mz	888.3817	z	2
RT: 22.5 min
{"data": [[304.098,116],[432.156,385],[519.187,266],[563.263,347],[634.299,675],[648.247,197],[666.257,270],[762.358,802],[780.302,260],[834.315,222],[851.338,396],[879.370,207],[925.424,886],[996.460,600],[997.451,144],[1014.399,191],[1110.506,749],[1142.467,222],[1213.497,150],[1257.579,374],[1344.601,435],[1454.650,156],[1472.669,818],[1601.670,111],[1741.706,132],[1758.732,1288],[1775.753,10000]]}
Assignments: y4 563.263 | y5 +A 634.299 | y6 +Q 762.358 | y7 +Y 925.424 | y8 +A 996.460 | y9 +N 1110.506 | y10 +F 1257.579 | y11 +S 1344.601 | y12 +Q 1472.669 | b2 +C[Propionamide]E 304.098 | b3 +Q 432.156 | b4 +S 519.187 | b5 +F 666.257 | b6 +N 780.302 | b7 +A 851.338 | b8 +Y 1014.399 | b9 +Q 1142.467 | b10 +A 1213.497 | y12-18 1454.650 | b5-18 648.247 | b7-17 834.315 | precursor-18^2 879.370 | precursor 1775.753
Best match: C[Propionamide]EQSFNAYQAC[Carbamidomethyl]LDR (moderate)
Neutral mass: 1774.749 Da

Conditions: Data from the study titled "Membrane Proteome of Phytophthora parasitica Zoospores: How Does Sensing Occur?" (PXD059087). The sample was prepared from Phytophthora nicotianae. Sample details: material: zoospore flagella membrane fraction; time: zoospore stage; medium: V8 liquid medium, then 2% water agar for 7 days, zoospores released in water; extract: membrane-enriched (Mem-PER), SDS-PAGE gel band in-gel tryptic digest. Proteins were subjected to digestion with trypsin. Which instrument? timsTOF Pro.